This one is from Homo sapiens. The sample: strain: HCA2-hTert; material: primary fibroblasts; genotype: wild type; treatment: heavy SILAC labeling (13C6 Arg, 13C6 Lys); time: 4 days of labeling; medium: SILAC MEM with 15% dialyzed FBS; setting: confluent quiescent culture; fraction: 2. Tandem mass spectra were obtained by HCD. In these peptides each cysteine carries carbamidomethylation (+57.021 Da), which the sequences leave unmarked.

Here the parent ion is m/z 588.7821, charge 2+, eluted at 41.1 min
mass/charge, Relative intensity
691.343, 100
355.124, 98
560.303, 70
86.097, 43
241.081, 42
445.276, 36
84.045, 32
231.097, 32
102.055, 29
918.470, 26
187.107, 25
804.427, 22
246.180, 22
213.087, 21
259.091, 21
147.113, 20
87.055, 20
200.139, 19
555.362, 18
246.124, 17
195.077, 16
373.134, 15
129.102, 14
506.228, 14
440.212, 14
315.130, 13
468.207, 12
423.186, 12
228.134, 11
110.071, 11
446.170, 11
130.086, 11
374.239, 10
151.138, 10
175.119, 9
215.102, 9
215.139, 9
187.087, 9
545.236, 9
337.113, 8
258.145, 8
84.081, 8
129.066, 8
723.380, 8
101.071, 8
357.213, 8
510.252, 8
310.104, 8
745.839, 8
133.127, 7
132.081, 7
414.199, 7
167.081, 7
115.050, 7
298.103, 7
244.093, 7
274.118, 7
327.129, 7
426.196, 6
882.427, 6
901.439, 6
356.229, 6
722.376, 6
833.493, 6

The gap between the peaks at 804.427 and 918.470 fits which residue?
Delta = 114.043; match: asparagine (N) (residue mass 114.043).

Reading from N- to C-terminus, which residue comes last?
K (lysine).

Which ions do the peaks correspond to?
y1 +K 147.113; y2 +V 246.180; y3 +Q 374.239; y4 +A 445.276; y5 +D 560.303; y6 +M 691.343; y7 +L 804.427; y8 +N 918.470; b2 +EE 259.091; b3 +N 373.134; y1-H2O 129.102; y1-NH3 130.086; y3-H2O 356.229; y3-NH3 357.213; y8-NH3 901.439; b2-H2O 241.081; b3-H2O 355.124; b4-H2O 468.207; a1 102.055; a2 231.097; int. NL-CO 200.139; int. NL 228.134; int. EN 244.093; int. DAQ 315.130; int. DAQV 414.199; int. MDAQ 446.170; immonium E-H2O 84.045; immonium K-NH3 84.081; immonium L/I 86.097; immonium N 87.055; immonium Q 101.071

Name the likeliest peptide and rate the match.
EENLMDAQVK
Confidence: near certain, 99%

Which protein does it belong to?
T-complex protein 1 subunit theta (CCT8, P50990), residues 272 to 281.

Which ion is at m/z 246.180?
The signal at m/z 246.180 corresponds to y2, namely the last 2 residues (VK), charge 1+.

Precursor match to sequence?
+0.3 ppm, based on a calculated m/z of 588.7819.